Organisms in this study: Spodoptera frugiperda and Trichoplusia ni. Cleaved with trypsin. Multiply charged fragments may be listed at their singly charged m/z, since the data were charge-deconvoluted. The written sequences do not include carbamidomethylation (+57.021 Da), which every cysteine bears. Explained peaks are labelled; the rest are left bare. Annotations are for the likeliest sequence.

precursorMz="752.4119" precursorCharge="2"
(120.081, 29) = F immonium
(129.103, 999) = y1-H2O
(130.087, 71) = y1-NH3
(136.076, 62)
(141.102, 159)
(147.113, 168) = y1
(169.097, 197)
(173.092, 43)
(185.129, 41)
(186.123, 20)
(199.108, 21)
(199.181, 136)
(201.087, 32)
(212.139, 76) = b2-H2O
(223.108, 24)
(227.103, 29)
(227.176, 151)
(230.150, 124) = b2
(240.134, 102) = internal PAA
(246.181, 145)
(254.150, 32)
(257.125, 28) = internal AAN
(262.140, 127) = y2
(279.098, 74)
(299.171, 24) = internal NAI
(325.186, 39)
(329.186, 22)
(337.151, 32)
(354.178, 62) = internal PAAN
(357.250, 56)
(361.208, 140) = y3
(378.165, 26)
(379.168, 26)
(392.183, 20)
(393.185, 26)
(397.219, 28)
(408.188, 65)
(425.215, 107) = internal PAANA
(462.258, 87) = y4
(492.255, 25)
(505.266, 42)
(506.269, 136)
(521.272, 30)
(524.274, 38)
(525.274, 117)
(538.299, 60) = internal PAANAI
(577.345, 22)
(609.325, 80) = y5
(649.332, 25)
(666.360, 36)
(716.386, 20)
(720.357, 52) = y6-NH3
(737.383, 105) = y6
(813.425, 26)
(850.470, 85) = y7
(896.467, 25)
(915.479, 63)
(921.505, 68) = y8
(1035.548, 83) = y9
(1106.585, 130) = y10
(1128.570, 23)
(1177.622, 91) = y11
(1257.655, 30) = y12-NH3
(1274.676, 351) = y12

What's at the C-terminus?
K, lysine.

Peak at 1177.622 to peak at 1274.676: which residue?
The gap is 97.054, which matches proline (P), residue mass 97.053.

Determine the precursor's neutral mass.
Mass (neutral) 1502.809 Da, computed as (m/z − 1.00728) × 2.

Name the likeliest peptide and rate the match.
TKPAANAIQFTVDK (near certain)

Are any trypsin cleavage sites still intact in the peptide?
Count: 0.

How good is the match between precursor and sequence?
Calculated m/z 752.4119 implies an error of 0.0 ppm.